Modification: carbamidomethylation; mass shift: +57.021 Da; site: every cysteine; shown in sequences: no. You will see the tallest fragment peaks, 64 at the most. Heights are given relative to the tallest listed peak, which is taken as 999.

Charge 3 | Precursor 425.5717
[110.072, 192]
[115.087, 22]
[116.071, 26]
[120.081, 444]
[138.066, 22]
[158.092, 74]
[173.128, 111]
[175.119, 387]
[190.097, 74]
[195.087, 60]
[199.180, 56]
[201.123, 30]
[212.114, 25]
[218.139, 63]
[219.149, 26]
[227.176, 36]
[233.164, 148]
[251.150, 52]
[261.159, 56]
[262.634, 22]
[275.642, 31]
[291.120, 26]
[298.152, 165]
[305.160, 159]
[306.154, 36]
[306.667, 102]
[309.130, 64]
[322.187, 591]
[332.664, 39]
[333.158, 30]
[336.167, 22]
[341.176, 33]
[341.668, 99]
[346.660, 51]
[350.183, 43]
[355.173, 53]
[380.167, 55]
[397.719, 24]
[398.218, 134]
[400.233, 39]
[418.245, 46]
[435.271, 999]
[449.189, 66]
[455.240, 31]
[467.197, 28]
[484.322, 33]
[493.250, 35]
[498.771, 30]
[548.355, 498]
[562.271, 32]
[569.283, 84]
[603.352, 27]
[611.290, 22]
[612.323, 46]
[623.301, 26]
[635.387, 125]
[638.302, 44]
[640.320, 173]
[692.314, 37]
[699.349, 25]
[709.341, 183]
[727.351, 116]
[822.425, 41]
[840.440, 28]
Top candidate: FLHGNASLLFR (prob. 0.99)
Mods: none
Matched intensity: 79%
Taxon: Homo sapiens
Observed mass: 1273.693 Da
Order not fixed by the main ion series: F1-L2
Annotation:
110.072 → immonium H
120.081 → immonium F
158.092 → y1-NH3
173.128 → internal SL-CO
175.119 → y1
195.087 → internal HG
199.180 → internal LL-CO
201.123 → internal SL
218.139 → y3++
227.176 → internal LL
233.164 → a2
251.150 → internal LH
261.159 → b2
305.160 → y2-NH3
309.130 → internal HGN
322.187 → y2
355.173 → b7-H2O++
380.167 → internal HGNA
398.218 → b3
418.245 → y3-NH3
435.271 → y3
455.240 → b4
498.771 → y9-H2O++
548.355 → y4
569.283 → b5
612.323 → a6
635.387 → y5
640.320 → b6
709.341 → b7-H2O
727.351 → b7
822.425 → b8-H2O
840.440 → b8

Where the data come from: The sample was obtained from Homo sapiens. Recorded for this sample: strain: HUVEC; material: endothelial cell lysate immunoprecipitate; genotype: p130Cas 15F mutant overexpression; treatment: VEGF; time: 60 min; extract: p130Cas IP; method: nanoLC-MS/MS Q Exactive, label-free DDA. For these spectra the fragmentation method was HCD.